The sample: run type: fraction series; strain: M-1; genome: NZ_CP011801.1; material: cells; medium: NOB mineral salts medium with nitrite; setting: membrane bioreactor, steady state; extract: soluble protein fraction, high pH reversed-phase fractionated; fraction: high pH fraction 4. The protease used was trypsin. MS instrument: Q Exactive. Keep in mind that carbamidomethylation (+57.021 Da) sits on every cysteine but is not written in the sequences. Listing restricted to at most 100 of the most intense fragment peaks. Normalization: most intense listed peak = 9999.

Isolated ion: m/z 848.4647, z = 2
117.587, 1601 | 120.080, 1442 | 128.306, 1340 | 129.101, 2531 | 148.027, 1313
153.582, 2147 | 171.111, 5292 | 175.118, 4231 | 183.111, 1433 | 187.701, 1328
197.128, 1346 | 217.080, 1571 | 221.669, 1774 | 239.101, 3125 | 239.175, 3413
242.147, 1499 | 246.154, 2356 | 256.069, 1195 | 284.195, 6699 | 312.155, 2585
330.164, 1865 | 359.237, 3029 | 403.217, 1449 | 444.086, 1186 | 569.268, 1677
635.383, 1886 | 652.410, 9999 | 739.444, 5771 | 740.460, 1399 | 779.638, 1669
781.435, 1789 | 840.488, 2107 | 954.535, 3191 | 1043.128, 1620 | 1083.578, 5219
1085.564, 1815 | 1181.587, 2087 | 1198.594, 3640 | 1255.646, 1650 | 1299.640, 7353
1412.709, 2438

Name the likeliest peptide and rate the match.
VAILTDENTSPPVLAR
Estimated confidence: 0.99

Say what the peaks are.
- 175.118: y1
- 246.154: y2
- 359.237: y3
- 652.410: y6
- 739.444: y7
- 840.488: y8
- 954.535: y9
- 1083.578: y10
- 1198.594: y11
- 1299.640: y12
- 1412.709: y13
- 171.111: b2
- 284.195: b3
- 635.383: y6-NH3
- 1181.587: y11-NH3
- 197.128: PV internal
- 217.080: TD internal
- 312.155: LTD-H2O internal
- 330.164: LTD internal

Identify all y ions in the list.
y1, y2, y3, y6, y7, y8, y9, y10, y11, y12 and y13.

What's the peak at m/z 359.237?
m/z: 359.237 | Ion: y3 | Description: the last 3 residues (LAR), charge 1+

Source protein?
Precorrin-6Y C(5,15)-methyltransferase (Decarboxylating) (cobL, A0A0K2GAP8), residues 146 to 161.